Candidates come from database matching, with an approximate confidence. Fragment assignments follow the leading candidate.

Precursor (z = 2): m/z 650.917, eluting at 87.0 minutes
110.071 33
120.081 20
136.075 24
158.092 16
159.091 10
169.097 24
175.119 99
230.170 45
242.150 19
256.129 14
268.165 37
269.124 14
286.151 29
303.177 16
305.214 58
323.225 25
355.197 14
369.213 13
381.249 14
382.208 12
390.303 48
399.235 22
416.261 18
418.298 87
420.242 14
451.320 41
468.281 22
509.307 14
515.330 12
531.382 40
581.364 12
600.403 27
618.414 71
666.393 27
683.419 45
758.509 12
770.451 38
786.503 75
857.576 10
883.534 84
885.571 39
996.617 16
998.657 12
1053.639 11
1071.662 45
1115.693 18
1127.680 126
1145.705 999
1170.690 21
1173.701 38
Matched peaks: 158.092: y1-NH3, 175.119: y1, 256.129: int SPA, 268.165: int PAV, 286.151: y2-NH3, 303.177: y2, 305.214: cleaved tag, 355.197: int SPAV, 369.213: int LSPA, 381.249: int PAVL, 390.303: a1, 399.235: y3-NH3, 416.261: y3, 418.298: b1, 509.307: int PAVLQ, 515.330: y4, 531.382: b2, 600.403: b3-H2O, 618.414: b3, 666.393: y6-NH3, 683.419: y6, 758.509: a5, 770.451: y7, 786.503: b5, 857.576: a6, 883.534: y8, 885.571: b6, 998.657: b7
Rank 1: [TMTpro]-ILSPAVLQR
P(correct): 99%
Elemental formula: C53[13C]7H106N14[15N]2O15
Explained intensity: 38%
Species: Mus musculus

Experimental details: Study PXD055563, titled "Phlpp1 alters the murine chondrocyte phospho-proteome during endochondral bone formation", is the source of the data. This one is from Mus musculus. The sample: material: chondrocytes; extract: total protein (unenriched); fraction: 07. The peptides come from proteins digested with trypsin. The data come from Orbitrap Fusion Lumos.